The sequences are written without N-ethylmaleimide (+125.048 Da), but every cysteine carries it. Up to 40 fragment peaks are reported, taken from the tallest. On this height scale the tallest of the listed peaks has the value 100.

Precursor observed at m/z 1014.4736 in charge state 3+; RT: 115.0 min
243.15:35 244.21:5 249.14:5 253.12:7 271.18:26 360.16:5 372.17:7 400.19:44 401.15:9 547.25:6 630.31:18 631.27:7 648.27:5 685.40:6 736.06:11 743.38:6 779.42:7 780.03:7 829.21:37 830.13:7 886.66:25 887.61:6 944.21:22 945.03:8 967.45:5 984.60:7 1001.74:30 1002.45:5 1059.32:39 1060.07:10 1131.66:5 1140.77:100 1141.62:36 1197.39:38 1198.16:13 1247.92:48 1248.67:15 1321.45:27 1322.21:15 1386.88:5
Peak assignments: y3 (400.19), y5 (685.40), y12^2+ (736.06), y13^2+ (779.42), y14^2+ (829.21), y15^2+ (886.66), y16^2+ (944.21), y8-17 (967.45), y8 (984.60), y17^2+ (1001.74), y18^2+ (1059.32), y19-18^2+ (1131.66), y19^2+ (1140.77), y20^2+ (1197.39), y21^2+ (1247.92), y22^2+ or b22^2+ (1321.45)
Interpretation: [Carbamyl]-DLEFTIYDDDDVSPFLEGLEERPQR (40%)
Neutral mass: 3040.399 Da

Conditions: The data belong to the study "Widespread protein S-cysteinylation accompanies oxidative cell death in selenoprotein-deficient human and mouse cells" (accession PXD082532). Species listed for the study: Homo sapiens and Mus musculus. The study asks whether disrupting selenocysteine metabolism upstream of GPX4 drives oxidative cell death, measuring protein S-cysteinylation. PSTK-knockout human HT-1080 cells and Txnrd1-knockout mouse Pfa1 cells were treated with or without buthionine sulfoximine to deplete glutathione, in the presence of liproxstatin-1, and cysteinylated, NEM-capped and unmodified cysteines were quantified in the same run. Sample conditions: extract: in-gel tryptic digest. Digested with trypsin. Fragment spectra were generated by HCD and measured on Orbitrap Fusion Lumos. Fragment tolerance: 0.5 m/z.